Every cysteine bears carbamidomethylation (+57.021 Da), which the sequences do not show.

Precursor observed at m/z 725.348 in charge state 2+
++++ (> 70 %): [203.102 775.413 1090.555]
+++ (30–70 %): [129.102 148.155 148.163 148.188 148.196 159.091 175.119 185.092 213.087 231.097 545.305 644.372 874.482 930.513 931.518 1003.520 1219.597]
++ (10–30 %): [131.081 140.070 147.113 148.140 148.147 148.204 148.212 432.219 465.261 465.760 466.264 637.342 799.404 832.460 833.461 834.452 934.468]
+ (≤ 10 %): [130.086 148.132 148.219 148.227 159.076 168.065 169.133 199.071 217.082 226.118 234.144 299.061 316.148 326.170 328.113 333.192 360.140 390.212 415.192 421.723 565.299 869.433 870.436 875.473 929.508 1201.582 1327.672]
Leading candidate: TEESEVMVLQER (99%)
Chemical formula: C59H100N16O24S | Cleavages seen: 9 of 11 | Order taken from the database: T1-E2, Q10-E11
Annotated peaks:
m/z 775.413: y6
m/z 203.102: a2
m/z 1090.555: y9
m/z 231.097: b2
m/z 874.482: y7
m/z 1219.597: y10
m/z 545.305: y4
m/z 644.372: y5
m/z 213.087: b2-H2O
m/z 1003.520: y8
m/z 175.119: y1
m/z 432.219: y3
m/z 217.082: int(ES)
m/z 1201.582: y10-H2O
m/z 316.148: int(SEV)
m/z 199.071: int(ES-H2O)
m/z 360.140: b3
m/z 415.192: y3-NH3

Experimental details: The peptides come from proteins digested with trypsin. Spectrometer: Orbitrap Fusion.